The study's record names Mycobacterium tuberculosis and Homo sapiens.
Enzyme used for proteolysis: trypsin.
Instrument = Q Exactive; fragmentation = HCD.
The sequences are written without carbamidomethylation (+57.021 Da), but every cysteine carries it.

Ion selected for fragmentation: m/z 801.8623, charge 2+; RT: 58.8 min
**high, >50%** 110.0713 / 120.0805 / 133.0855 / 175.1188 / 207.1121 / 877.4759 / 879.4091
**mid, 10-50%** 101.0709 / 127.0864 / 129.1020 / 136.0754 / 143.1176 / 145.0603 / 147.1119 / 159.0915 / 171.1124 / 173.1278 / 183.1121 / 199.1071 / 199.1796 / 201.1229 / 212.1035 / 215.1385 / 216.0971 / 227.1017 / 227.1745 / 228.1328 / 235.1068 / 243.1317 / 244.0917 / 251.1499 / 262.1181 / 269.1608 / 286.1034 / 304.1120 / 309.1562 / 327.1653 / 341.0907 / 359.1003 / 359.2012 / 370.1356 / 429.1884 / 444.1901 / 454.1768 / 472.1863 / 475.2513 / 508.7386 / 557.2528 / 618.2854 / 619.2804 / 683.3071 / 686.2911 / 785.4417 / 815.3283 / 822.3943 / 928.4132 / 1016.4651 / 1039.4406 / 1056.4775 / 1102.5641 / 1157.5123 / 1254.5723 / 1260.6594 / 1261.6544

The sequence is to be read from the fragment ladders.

A precursor at m/z 801.8623 with charge 2+ means a neutral mass of 1601.710 Da.

y ladder (C-terminus first), start = water + proton (19.018):
y2 269.1608: +250.1430 = perhaps H + L/I (order unknown)
y3 429.1884: +160.0276 = C(+57.02)
y4 557.2528: +128.0644 = Q
y5 686.2911: +129.0383 = E
y6 815.3283: +129.0372 = E
y7 928.4132: +113.0849 = L/I
y8 1056.4775: +128.0643 = Q
y9 1157.5123: +101.0348 = T
y10 1254.5723: +97.0600 = P
Last y ion to MH+: 348.15 = unidentified residues

Combined: {348.15}PTQLEEQC{250.1430}. These steps give only the mass of each gap. I and L are not distinguished.

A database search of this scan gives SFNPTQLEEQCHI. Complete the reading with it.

348.15 Da is SFN, whose residues add up to 348.143.
250.1430 Da is HI, whose residues add up to 250.143.
Calculated mass 1601.714 Da; observed 1601.710 Da.

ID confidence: firm, 99%
Explained peaks: 101.0709 (imm(Q)) | 110.0713 (imm(H)) | 120.0805 (imm(F)) | 207.1121 (a2) | 235.1068 (b2) | 251.1499 (y2-H2O) | 269.1608 (y2) | 309.1562 (internal-PTQ-H2O) | 327.1653 (internal-PTQ) | 429.1884 (y3) | 557.2528 (y4) | 619.2804 (y10-NH3++) | 686.2911 (y5) | 815.3283 (y6) | 928.4132 (y7) | 1039.4406 (y8-NH3) | 1056.4775 (y8) | 1157.5123 (y9) | 1254.5723 (y10)